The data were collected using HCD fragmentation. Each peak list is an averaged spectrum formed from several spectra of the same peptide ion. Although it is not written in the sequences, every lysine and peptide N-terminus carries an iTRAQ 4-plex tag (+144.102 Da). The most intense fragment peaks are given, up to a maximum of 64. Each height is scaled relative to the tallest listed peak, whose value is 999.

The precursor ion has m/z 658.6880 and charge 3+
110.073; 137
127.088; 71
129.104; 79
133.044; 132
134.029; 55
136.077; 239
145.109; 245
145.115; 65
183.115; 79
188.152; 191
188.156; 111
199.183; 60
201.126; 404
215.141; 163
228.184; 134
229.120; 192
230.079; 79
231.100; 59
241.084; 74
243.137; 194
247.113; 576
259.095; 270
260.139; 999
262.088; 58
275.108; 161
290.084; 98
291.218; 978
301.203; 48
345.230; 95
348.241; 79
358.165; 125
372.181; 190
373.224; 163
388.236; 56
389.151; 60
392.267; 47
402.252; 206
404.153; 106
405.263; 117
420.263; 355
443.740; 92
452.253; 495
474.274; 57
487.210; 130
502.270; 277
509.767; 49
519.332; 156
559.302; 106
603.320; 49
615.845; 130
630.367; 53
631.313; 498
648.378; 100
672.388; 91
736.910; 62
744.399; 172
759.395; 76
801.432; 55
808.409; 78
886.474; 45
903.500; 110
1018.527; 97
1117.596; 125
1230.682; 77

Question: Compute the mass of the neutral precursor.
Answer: M = (m/z − 1.00728) × 3 = 1973.042 Da.

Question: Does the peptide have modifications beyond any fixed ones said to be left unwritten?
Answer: None.

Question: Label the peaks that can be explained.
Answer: {"260.139": "b1", "291.218": "y1", "631.313": "b4", "452.253": "y6++", "502.270": "b3", "259.095": "EE internal", "145.109": "intact tag", "243.137": "IE internal", "372.181": "IEE internal", "744.399": "b5", "215.141": "IE-CO internal", "373.224": "b2", "615.845": "y9++", "1117.596": "y8", "405.263": "y2", "903.500": "y6", "559.302": "y8++", "1018.527": "y7", "345.230": "a2", "443.740": "y6-NH3++", "672.388": "y10++", "230.079": "DN internal", "1230.682": "y9", "241.084": "EE-H2O internal", "736.910": "y11++", "231.100": "EE-CO internal", "474.274": "a3", "388.236": "y2-NH3", "801.432": "y12++", "603.320": "a4", "509.767": "y7++", "886.474": "y6-NH3"}

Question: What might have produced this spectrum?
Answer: {"DIEEIIVDNNRNNK": "99%"}

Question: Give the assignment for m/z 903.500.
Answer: That peak, m/z 903.500, is y6: the last 6 residues (NNRNNK), charge 1+.

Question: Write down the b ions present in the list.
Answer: b1, b2, b3, b4 and b5.

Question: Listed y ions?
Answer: y1, y2, y6, y7, y8, y9, y10, y11 and y12.